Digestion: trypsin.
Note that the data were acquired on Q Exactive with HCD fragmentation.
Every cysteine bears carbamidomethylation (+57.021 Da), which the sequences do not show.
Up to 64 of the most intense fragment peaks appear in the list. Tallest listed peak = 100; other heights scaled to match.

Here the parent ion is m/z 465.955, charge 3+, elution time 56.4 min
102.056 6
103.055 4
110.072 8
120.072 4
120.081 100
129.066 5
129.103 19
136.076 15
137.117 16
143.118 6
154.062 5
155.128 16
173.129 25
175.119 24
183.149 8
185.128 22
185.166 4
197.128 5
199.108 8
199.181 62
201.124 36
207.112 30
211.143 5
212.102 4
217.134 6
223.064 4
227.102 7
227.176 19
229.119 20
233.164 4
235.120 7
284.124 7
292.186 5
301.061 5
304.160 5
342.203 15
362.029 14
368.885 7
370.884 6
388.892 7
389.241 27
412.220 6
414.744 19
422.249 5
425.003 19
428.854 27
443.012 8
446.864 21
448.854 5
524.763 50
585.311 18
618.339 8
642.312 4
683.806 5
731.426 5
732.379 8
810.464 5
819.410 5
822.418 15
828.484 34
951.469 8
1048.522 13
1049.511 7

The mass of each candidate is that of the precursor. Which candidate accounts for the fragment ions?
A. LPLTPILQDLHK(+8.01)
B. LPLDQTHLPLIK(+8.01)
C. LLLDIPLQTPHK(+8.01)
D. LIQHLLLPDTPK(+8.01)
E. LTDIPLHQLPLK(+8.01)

The peptide is LLLDIPLQTPHK(+8.01) (C).

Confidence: almost certain, 99%
Fragment annotation:
- a2, 199.181
- y7, 828.484
- y3, 389.241
- y7++, 414.744
- b2, 227.176
- y1-H2O, 137.117
- y1, 155.128
- internal LLD, 342.203
- imm(H), 110.072
- y5, 618.339
- y2, 292.186
- y6, 731.426
- y7-H2O, 810.464